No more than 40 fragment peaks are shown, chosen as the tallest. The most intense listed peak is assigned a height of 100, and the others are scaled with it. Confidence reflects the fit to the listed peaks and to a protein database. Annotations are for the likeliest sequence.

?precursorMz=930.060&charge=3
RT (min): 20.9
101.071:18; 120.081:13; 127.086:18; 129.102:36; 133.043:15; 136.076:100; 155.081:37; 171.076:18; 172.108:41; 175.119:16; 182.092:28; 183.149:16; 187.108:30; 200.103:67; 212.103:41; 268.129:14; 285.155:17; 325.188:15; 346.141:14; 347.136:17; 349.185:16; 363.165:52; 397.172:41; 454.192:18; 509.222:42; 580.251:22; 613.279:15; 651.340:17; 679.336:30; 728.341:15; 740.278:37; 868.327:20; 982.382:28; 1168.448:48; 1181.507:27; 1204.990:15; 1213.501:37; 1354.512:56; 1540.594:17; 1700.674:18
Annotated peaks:
175.12 → y1 +R
349.19 → y3 +SS
509.22 → y4 +C[Carbamidomethyl]
580.25 → y5 +A
740.28 → y6 +C[Carbamidomethyl]
868.33 → y7 +Q
982.38 → y8 +N
1168.45 → y10 +GE
1354.51 → y12 +GE
1540.59 → y13 +K[Carboxymethyl]
1213.50 → y20^2
200.10 → b2 +QA
363.17 → b3 +Y
1204.99 → y20-NH3^2
182.09 → b2-H2O
346.14 → b3-NH3
101.07 → a1
172.11 → a2
212.10 → PN internal
325.19 → PNL internal
347.14 → C[Carbamidomethyl]K[Carboxymethyl] internal
613.28 → PNLC[Carbamidomethyl]Q internal
133.04 → imm C(cam)
136.08 → imm Y
Best hit: QAYPNLC[Carbamidomethyl]QLC[Carbamidomethyl]K[Carboxymethyl]GEGENQC[Carbamidomethyl]AC[Carbamidomethyl]SSR
Probability correct: 0.70
Alternatives: something unlisted (0.30)
Neutral mass: 2787.158 Da

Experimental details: Digestion enzyme: trypsin. Spectra from Orbitrap Exploris 480.